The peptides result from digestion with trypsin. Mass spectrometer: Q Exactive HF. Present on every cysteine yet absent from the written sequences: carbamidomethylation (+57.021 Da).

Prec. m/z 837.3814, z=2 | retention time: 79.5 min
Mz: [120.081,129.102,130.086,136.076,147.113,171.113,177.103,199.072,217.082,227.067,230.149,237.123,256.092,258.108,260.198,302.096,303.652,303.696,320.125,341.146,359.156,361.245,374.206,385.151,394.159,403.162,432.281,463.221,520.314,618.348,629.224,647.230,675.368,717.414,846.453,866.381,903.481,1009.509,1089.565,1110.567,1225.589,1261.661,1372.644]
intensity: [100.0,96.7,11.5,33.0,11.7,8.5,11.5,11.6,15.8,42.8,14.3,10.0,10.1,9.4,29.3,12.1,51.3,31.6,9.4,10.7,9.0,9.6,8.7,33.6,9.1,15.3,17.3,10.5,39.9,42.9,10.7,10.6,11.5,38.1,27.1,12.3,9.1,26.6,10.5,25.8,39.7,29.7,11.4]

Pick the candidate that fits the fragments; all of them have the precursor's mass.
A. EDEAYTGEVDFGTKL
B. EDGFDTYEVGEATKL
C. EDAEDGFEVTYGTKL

Result: B, EDGFDTYEVGEATKL. Matches among the b and y ions: 2 for A, 11 for B and 2 for C.

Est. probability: 0.99
Identified fragments:
120.081,immonium F
136.076,immonium Y
217.082,a2
227.067,b2-H2O
230.149,int. TK
258.108,int. GEA
260.198,y2
302.096,b3
320.125,int. DGF
359.156,int. GEAT
361.245,y3
394.159,int. TYE
432.281,y4
618.348,y6
647.230,b6-H2O
717.414,y7
846.453,y8
1009.509,y9
1110.567,y10
1225.589,y11
1372.644,y12